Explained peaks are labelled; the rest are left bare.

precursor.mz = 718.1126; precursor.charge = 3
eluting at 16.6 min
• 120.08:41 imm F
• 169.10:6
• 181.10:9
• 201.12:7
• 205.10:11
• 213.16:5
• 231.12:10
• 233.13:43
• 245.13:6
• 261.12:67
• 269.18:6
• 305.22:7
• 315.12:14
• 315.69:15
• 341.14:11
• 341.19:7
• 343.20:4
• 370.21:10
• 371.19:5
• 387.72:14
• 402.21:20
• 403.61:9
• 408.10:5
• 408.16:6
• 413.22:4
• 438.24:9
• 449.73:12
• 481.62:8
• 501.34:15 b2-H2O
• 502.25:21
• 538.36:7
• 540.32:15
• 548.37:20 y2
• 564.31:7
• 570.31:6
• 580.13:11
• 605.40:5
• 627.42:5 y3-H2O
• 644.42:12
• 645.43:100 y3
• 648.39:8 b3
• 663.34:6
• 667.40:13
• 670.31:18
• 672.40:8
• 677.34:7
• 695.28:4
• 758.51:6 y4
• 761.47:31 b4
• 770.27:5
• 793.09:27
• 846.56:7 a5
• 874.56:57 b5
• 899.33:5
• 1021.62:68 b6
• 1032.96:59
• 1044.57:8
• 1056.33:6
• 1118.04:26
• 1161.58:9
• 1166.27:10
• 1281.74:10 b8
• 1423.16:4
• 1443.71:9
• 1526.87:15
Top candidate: [TMTpro]-LTELLFPYILPPK[TMTpro], 99%
Mods: a TMTpro tag on the N-terminus and a TMTpro tag on K13 | Precursor mass error: -2.1 ppm | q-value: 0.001 | Neutral mass: 2151.316 Da

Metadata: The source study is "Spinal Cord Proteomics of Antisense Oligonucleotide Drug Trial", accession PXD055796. Material from Homo sapiens was analysed. Conditions of this sample: run type: fraction series; material: spinal cord tissue; extract: high-pH reversed-phase peptide fraction; fraction: 60. Digested with trypsin. Instrument = Orbitrap Astral; fragmentation = HCD.